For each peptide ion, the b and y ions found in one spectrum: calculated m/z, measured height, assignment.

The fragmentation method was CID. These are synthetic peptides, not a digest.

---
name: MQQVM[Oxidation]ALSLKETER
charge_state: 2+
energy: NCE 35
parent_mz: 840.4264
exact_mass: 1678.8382
peaks:
  - [260.106, 11, "b2"]
  - [304.162, 2, "y2"]
  - [388.165, 37, "b3"]
  - [405.209, 30, "y3"]
  - [431.735, 1, "y7++"]
  - [487.233, 23, "b4"]
  - [488.277, 2, "y8++"]
  - [523.796, 1, "y9++"]
  - [534.252, 43, "y4"]
  - [597.313, 8, "y10++"]
  - [634.269, 9, "b5"]
  - [638.325, 1, "b11++"]
  - [662.347, 64, "y5"]
  - [705.306, 9, "b6"]
  - [710.877, 48, "y12++"]
  - [774.906, 27, "y13++"]
  - [775.431, 44, "y6"]
  - [818.390, 68, "b7"]
  - [862.463, 100, "y7"]
  - [905.422, 7, "b8"]
  - [975.547, 50, "y8"]
  - [1018.506, 11, "b9"]
  - [1046.584, 71, "y9"]
  - [1146.601, 6, "b10"]
  - [1193.620, 77, "y10"]
  - [1275.644, 32, "b11"]
  - [1292.688, 36, "y11"]
  - [1376.691, 2, "b12"]
  - [1420.746, 21, "y12"]
  - [1505.734, 12, "b13"]

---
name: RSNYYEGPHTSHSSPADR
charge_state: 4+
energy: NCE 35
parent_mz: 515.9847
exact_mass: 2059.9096
peaks:
  - [175.119, 10, "y1"]
  - [179.595, 1, "b3++"]
  - [181.095, 1, "y3++"]
  - [229.622, 22, "y4++"]
  - [244.140, 1, "b2"]
  - [261.127, 1, "b4++"]
  - [273.138, 3, "y5++"]
  - [286.135, 1, "y8+++"]
  - [290.146, 2, "y2"]
  - [316.654, 2, "y6++"]
  - [342.659, 3, "b5++"]
  - [358.183, 8, "b3"]
  - [361.183, 8, "y3"]
  - [365.504, 4, "y10+++"]
  - [385.183, 1, "y7++"]
  - [397.855, 6, "y11+++"]
  - [402.516, 1, "b10+++"]
  - [407.180, 4, "b6++"]
  - [416.862, 48, "y12+++"]
  - [428.699, 4, "y8++"]
  - [431.527, 1, "b11+++"]
  - [435.691, 2, "b7++"]
  - [458.236, 100, "y4"]
  - [477.213, 36, "b12+++"]
  - [479.223, 3, "y9++"]
  - [484.217, 6, "b8++"]
  - [514.231, 1, "y14+++"]
  - [521.247, 28, "b4"]
  - [535.234, 28, "b14+++"]
  - [545.268, 27, "y5"]
  - [547.752, 5, "y10++"]
  - [552.747, 5, "b9++"]
  - [567.585, 1, "b15+++"]
  - [568.585, 1, "y15+++"]
  - [591.264, 3, "b16+++"]
  - [596.279, 19, "y11++"]
  - [603.270, 3, "b10++"]
  - [606.599, 1, "y16+++"]
  - [624.789, 27, "y12++"]
  - [629.607, 14, "b17+++"]
  - [632.300, 18, "y6"]
  - [635.610, 1, "y17+++"]
  - [646.786, 8, "b11++"]
  - [684.310, 14, "b5"]
  - [689.311, 17, "y13++"]
  - [715.316, 28, "b12++"]
  - [758.832, 2, "b13++"]
  - [769.359, 1, "y7"]
  - [770.842, 2, "y14++"]
  - [802.348, 7, "b14++"]
  - [813.353, 43, "b6"]
  - [852.374, 1, "y15++"]
  - [856.391, 2, "y8"]
  - [870.374, 7, "b7"]
  - [886.393, 1, "b16++"]
  - [909.396, 1, "y16++"]
  - [957.438, 1, "y9"]
  - [967.427, 1, "b8"]
  - [1094.497, 1, "y10"]
  - [1104.486, 1, "b9"]
  - [1205.533, 1, "b10"]
  - [1292.565, 1, "b11"]

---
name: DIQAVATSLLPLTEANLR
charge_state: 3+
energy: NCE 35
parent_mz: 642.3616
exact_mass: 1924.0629
peaks:
  - [229.118, 7, "b2"]
  - [237.145, 1, "y4++"]
  - [288.203, 2, "y2"]
  - [352.190, 1, "y6++"]
  - [357.177, 15, "b3"]
  - [402.246, 1, "y3"]
  - [428.214, 27, "b4"]
  - [457.259, 100, "y8++"]
  - [473.283, 4, "y4"]
  - [527.282, 43, "b5"]
  - [598.320, 36, "b6"]
  - [602.326, 7, "y5"]
  - [664.383, 20, "y12++"]
  - [699.367, 13, "b7"]
  - [699.901, 63, "y13++"]
  - [703.373, 6, "y6"]
  - [749.435, 32, "y14++"]
  - [784.954, 25, "y15++"]
  - [786.399, 15, "b8"]
  - [816.457, 1, "y7"]
  - [848.983, 44, "y16++"]
  - [899.483, 10, "b9"]
  - [905.525, 1, "y17++"]
  - [913.510, 24, "y8"]
  - [1012.567, 82, "b10"]
  - [1026.594, 1, "y9"]
  - [1109.620, 1, "b11"]
  - [1139.678, 1, "y10"]

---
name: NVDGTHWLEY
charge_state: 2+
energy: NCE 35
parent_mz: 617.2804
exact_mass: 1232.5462
peaks:
  - [182.081, 19, "y1"]
  - [214.119, 13, "b2"]
  - [311.124, 16, "y2"]
  - [329.146, 4, "b3"]
  - [374.177, 1, "y5++"]
  - [386.167, 1, "b4"]
  - [424.208, 3, "y3"]
  - [453.211, 2, "y7++"]
  - [462.222, 9, "b8++"]
  - [487.215, 3, "b5"]
  - [510.725, 2, "y8++"]
  - [526.743, 100, "b9++"]
  - [560.259, 5, "y9++"]
  - [610.287, 3, "y4"]
  - [624.274, 2, "b6"]
  - [747.346, 3, "y5"]
  - [810.353, 7, "b7"]
  - [848.394, 2, "y6"]
  - [905.415, 15, "y7"]
  - [923.437, 72, "b8"]
  - [1020.442, 59, "y8"]
  - [1052.480, 98, "b9"]

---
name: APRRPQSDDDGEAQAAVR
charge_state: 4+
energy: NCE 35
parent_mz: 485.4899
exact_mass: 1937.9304
peaks:
  - [173.116, 1, "y3++"]
  - [175.119, 2, "y1"]
  - [208.634, 1, "y4++"]
  - [236.142, 1, "b6+++"]
  - [272.664, 6, "y5++"]
  - [274.187, 6, "y2"]
  - [303.495, 1, "b8+++"]
  - [308.182, 9, "y6++"]
  - [325.198, 1, "b3"]
  - [341.837, 1, "b9+++"]
  - [345.224, 24, "y3"]
  - [353.709, 1, "b6++"]
  - [372.704, 1, "y7++"]
  - [380.179, 1, "b10+++"]
  - [397.225, 1, "b7++"]
  - [399.187, 1, "b11+++"]
  - [416.262, 35, "y4"]
  - [442.201, 10, "b12+++"]
  - [454.738, 1, "b8++"]
  - [458.728, 2, "y9++"]
  - [465.880, 31, "b13+++"]
  - [481.299, 1, "b4"]
  - [508.566, 19, "b14+++"]
  - [512.252, 1, "b9++"]
  - [532.245, 45, "b15+++"]
  - [538.920, 1, "y15+++"]
  - [544.320, 19, "y5"]
  - [555.924, 9, "b16+++"]
  - [569.765, 6, "b10++"]
  - [598.276, 11, "b11++"]
  - [615.357, 4, "y6"]
  - [617.271, 1, "y12++"]
  - [623.305, 1, "y17+++"]
  - [662.797, 100, "b12++"]
  - [681.300, 1, "y13++"]
  - [698.316, 23, "b13++"]
  - [744.400, 1, "y7"]
  - [797.864, 1, "b15++"]
  - [916.448, 1, "y9"]

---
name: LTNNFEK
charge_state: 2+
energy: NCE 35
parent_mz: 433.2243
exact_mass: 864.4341
peaks:
  - [147.113, 4, "y1"]
  - [215.139, 25, "b2"]
  - [276.155, 3, "y2"]
  - [326.158, 1, "y5++"]
  - [329.182, 1, "b3"]
  - [376.682, 4, "y6++"]
  - [423.224, 4, "y3"]
  - [443.225, 1, "b4"]
  - [537.267, 6, "y4"]
  - [590.293, 2, "b5"]
  - [651.310, 100, "y5"]
  - [719.336, 5, "b6"]
  - [752.357, 34, "y6"]

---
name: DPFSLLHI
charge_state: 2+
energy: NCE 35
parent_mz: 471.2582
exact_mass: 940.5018
peaks:
  - [132.102, 1, "y1"]
  - [213.087, 21, "b2"]
  - [248.168, 1, "y4++"]
  - [269.161, 20, "y2"]
  - [291.684, 1, "y5++"]
  - [360.155, 39, "b3"]
  - [365.218, 58, "y6++"]
  - [382.245, 34, "y3"]
  - [405.711, 46, "b7++"]
  - [413.745, 54, "y7++"]
  - [447.187, 20, "b4"]
  - [495.329, 42, "y4"]
  - [560.271, 7, "b5"]
  - [582.361, 100, "y5"]
  - [673.356, 12, "b6"]
  - [729.429, 68, "y6"]
  - [810.414, 13, "b7"]
  - [826.482, 1, "y7"]

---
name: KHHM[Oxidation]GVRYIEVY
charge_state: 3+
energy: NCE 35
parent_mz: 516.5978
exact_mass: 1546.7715
peaks:
  - [182.081, 15, "y1"]
  - [202.114, 1, "b3++"]
  - [266.161, 1, "b2"]
  - [281.150, 4, "y2"]
  - [304.142, 1, "b5++"]
  - [353.676, 1, "b6++"]
  - [403.220, 1, "b3"]
  - [410.192, 1, "y3"]
  - [431.727, 1, "b7++"]
  - [471.258, 1, "y7++"]
  - [499.769, 1, "y8++"]
  - [569.801, 5, "b9++"]
  - [573.287, 1, "y9++"]
  - [607.277, 1, "b5"]
  - [634.322, 25, "b10++"]
  - [641.816, 2, "y10++"]
  - [683.856, 100, "b11++"]
  - [686.340, 1, "y5"]
  - [706.345, 1, "b6"]
  - [710.346, 6, "y11++"]
  - [842.441, 1, "y6"]
  - [862.446, 1, "b7"]
  - [941.509, 1, "y7"]
  - [998.531, 1, "y8"]
  - [1145.566, 1, "y9"]
  - [1267.636, 1, "b10"]

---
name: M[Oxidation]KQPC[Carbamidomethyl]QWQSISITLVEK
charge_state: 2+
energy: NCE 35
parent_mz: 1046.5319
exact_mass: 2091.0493
peaks:
  - [375.224, 4, "y3"]
  - [404.196, 26, "b3"]
  - [451.781, 1, "y8++"]
  - [488.308, 4, "y4"]
  - [495.298, 1, "y9++"]
  - [501.249, 1, "b4"]
  - [552.242, 1, "b8++"]
  - [559.327, 1, "y10++"]
  - [589.356, 17, "y5"]
  - [652.300, 3, "b10++"]
  - [652.366, 3, "y11++"]
  - [661.280, 2, "b5"]
  - [702.440, 5, "y6"]
  - [716.396, 1, "y12++"]
  - [752.358, 1, "b12++"]
  - [789.338, 41, "b6"]
  - [789.472, 41, "y7"]
  - [796.411, 1, "y13++"]
  - [859.424, 6, "b14++"]
  - [902.556, 9, "y8"]
  - [908.958, 8, "b15++"]
  - [908.967, 8, "y15++"]
  - [973.014, 16, "y16++"]
  - [973.479, 16, "b16++"]
  - [975.418, 15, "b7"]
  - [989.588, 24, "y9"]
  - [1103.476, 9, "b8"]
  - [1117.646, 15, "y10"]
  - [1190.508, 7, "b9"]
  - [1303.592, 35, "b10"]
  - [1303.726, 35, "y11"]
  - [1390.624, 7, "b11"]
  - [1431.784, 7, "y12"]
  - [1503.708, 13, "b12"]
  - [1591.815, 2, "y13"]
  - [1604.756, 4, "b13"]
  - [1688.868, 100, "y14"]
  - [1717.840, 7, "b14"]
  - [1816.908, 12, "b15"]
  - [1816.926, 12, "y15"]
  - [1945.021, 1, "y16"]
  - [1945.951, 2, "b16"]